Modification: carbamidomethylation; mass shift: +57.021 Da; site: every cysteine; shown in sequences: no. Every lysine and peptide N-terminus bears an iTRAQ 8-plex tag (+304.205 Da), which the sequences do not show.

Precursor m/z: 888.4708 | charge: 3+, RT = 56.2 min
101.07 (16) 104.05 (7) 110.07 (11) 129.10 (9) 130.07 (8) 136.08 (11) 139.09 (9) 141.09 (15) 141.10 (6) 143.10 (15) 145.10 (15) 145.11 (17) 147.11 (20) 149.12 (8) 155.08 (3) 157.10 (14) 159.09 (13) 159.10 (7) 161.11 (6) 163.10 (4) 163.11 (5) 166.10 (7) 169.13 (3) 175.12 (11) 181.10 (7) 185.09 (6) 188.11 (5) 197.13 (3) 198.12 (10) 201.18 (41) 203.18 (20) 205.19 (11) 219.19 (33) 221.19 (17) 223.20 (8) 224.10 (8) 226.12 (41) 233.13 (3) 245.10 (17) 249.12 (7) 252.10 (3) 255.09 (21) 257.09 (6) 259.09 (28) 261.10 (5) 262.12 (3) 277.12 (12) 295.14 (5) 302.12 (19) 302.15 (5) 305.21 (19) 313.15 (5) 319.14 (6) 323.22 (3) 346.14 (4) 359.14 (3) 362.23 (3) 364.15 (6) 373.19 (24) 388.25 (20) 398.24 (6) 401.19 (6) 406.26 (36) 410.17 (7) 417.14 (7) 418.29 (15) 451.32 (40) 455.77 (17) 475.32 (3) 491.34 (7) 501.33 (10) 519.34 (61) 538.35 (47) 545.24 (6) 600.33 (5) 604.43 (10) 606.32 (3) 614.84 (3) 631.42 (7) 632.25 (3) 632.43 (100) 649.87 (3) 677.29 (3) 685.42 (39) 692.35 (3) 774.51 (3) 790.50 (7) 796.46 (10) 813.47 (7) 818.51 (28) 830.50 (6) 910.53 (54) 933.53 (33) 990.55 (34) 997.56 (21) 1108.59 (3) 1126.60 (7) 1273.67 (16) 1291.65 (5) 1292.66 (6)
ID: TIIWN(deam)GPM(ox)GVFESPQFSK
ID confidence: 95%
Mods: deamidation on N5 and oxidation on M8
Molecular formula: C109[13C]14H187N27[15N]2O34S
Calculated monoisotopic mass: 2662.3926 Da
Intensity explained: 61%
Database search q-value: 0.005
Neutral mass: 2662.391 Da
Order not fixed by the main ion series: P7-G9
Peak annotations: 451.32 -> y1; 538.35 -> y2; 685.42 -> y3; 813.47 -> y4; 910.53 -> y5; 455.77 -> y5++; 997.56 -> y6; 1126.60 -> y7; 1273.67 -> y8; 406.26 -> b1; 519.34 -> b2; 632.43 -> b3; 818.51 -> b4; 933.53 -> b5; 990.55 -> b6; 1291.65 -> b9; 796.46 -> y4-NH3; 398.24 -> y4-H2O++; 1108.59 -> y7-H2O; 501.33 -> b2-H2O; 491.34 -> a2; 604.43 -> a3; 790.50 -> a4; 129.10 -> int. GV-CO; 155.08 -> int. GP; 157.10 -> int. GV; 185.09 -> int. SP; 198.12 -> int. PQ-CO; 226.12 -> int. PQ; 245.10 -> int. PM(ox); 249.12 -> int. FE-CO; 277.12 -> int. FE; 295.14 -> int. SPQ-H2O; 302.12 -> int. GPM(ox); 313.15 -> int. SPQ; 359.14 -> int. WN(deam)G; 364.15 -> int. FES; 401.19 -> int. PM(ox)GV; 417.14 -> int. N(deam)GPM(ox); 677.29 -> int. PM(ox)GVFE; 101.07 -> Q immonium; 104.05 -> M immonium; 159.09 -> W immonium; 305.21 -> tag ion; 1292.66 -> b9 M+1

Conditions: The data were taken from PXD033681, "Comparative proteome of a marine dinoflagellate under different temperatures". In terms of species, the sample is from Prorocentrum donghaiense. Experimental condition: material: cells; medium: K medium in filtered seawater (30 psu); itraq mix: 19, 22, 25 and 28 °C, two biological replicates each. Enzyme: trypsin. The fragmentation method was HCD, and the measurements were made on Q Exactive.